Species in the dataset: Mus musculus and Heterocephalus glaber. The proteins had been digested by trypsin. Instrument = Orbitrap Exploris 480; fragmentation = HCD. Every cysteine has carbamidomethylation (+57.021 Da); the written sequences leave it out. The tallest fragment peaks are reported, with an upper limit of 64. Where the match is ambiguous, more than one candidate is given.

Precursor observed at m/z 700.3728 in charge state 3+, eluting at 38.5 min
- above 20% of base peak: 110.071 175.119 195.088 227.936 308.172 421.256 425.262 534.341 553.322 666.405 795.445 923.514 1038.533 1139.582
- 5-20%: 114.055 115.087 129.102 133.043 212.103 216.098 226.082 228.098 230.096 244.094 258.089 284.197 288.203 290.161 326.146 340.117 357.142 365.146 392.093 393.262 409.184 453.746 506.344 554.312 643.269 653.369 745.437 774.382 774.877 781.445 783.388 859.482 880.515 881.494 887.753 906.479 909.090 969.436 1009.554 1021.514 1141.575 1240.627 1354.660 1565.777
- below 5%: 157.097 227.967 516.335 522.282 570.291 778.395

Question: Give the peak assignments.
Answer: y1 = 175.119, y2 = 288.203, y3 = 425.262, y4 = 553.322, y5 = 666.405, y6 = 795.445, y7 = 923.514, y8 = 1038.533, y9 = 1139.582, y9 2+ = 570.291, y10 = 1240.627, y11 = 1354.660, y13 = 1565.777, y13 2+ = 783.388, b2 = 195.088, b3 = 308.172, b4 = 421.256, b5 = 534.341, b7 = 745.437, b8 = 859.482, y7-NH3 = 906.479, y7-NH3 2+ = 453.746, y8-NH3 = 1021.514, y13-H2O 2+ = 774.382, y13-NH3 2+ = 774.877, b3-H2O = 290.161, b5-H2O = 516.335, b10-H2O 2+ = 522.282, a4 = 393.262, a5 = 506.344, PN internal = 212.103, NT internal = 216.098, DQ internal = 244.094, GLL internal = 284.197, PNN internal = 326.146, PNNTTD internal = 643.269, imm. H = 110.071

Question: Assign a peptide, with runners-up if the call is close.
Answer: {"HGLLLPNNTTDQELQHIR": 0.99}

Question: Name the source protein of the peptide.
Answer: Eukaryotic translation initiation factor 6 (EIF6, G5C6J4, Heterocephalus glaber), residues 68 to 85; number of other genes with the same peptide: 1.